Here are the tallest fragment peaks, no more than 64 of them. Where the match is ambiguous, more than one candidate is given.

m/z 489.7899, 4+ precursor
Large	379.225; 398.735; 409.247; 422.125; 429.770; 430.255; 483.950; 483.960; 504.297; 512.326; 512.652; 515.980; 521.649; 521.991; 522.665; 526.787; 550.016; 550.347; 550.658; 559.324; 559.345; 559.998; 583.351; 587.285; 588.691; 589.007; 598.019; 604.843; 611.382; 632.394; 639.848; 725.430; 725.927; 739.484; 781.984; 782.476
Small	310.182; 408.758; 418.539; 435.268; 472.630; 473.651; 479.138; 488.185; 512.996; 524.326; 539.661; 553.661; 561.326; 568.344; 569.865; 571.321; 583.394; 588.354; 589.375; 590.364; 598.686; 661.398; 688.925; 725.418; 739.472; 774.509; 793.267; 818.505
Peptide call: RLLEVKHMKKWILDF, 99%
PTMs: none | Calculated monoisotopic mass: 1955.1179 Da | Precursor error: +6.4 ppm | Matched intensity: 32% | Backbone bonds with an ion: 9 of 14 | From protein: Lysosomal Pro-X carboxypeptidase (Prcp, Q7TMR0) | Position in protein: 472-486 | Observed mass: 1955.130 Da | Stretches of unproven order: R1-E4, H7-M8, D14-F15
Interpreted peaks: 512.33 -> b4; 611.38 -> b5; 739.48 -> b6; 504.30 -> b8++; 568.34 -> b9++; 379.23 -> b9+++; 632.39 -> b10++; 725.43 -> b11++; 483.96 -> b11+++; 781.98 -> b12++; 521.65 -> b12+++; 559.35 -> b13+++; 429.77 -> b7-H2O++; 430.26 -> b7-NH3++; 583.39 -> a5; 725.93 -> b11++ iso1

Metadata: The sample derives from Mus musculus. Sample conditions: material: liver; extract: endogenous peptide extract. Measurement was carried out with no protease digestion. Spectra were acquired on timsTOF HT.